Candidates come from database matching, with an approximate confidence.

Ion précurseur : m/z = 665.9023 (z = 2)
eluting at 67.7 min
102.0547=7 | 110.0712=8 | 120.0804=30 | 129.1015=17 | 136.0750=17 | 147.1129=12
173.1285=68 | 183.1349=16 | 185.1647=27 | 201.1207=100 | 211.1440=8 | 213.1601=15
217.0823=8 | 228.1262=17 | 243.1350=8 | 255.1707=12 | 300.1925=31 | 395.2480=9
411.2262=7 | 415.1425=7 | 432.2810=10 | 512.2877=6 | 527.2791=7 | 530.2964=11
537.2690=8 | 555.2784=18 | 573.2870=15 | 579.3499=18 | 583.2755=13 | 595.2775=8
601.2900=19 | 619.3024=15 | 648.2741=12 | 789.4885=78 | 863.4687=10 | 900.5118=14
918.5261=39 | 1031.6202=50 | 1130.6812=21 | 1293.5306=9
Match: SLVIEPIFTALK
Assignment confidence: very high, 99%
Modified residues: none
Molecular formula: C64H107N13O17
Monoisotopic mass: 1329.7908 Da
Mass error: -0.6 ppm
Matched intensity: 71%
Measured neutral mass: 1329.790 Da
Residues the ladder does not order: S1-L2, P6-I7, T9-L11
What each peak is:
102.0547: imm. E
120.0804: imm. F
129.1015: y1-18
147.1129: y1
173.1285: a2
185.1647: int. LV-28
201.1207: b2
211.1440: int. PI
213.1601: int. LV
243.1350: int. IE
300.1925: b3
395.2480: y7(2+)
432.2810: y4
530.2964: int. PIFTA
579.3499: y5
789.4885: y7
900.5118: y8-18
918.5261: y8
1031.6202: y9
1130.6812: y10

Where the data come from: Proteins were subjected to digestion with trypsin.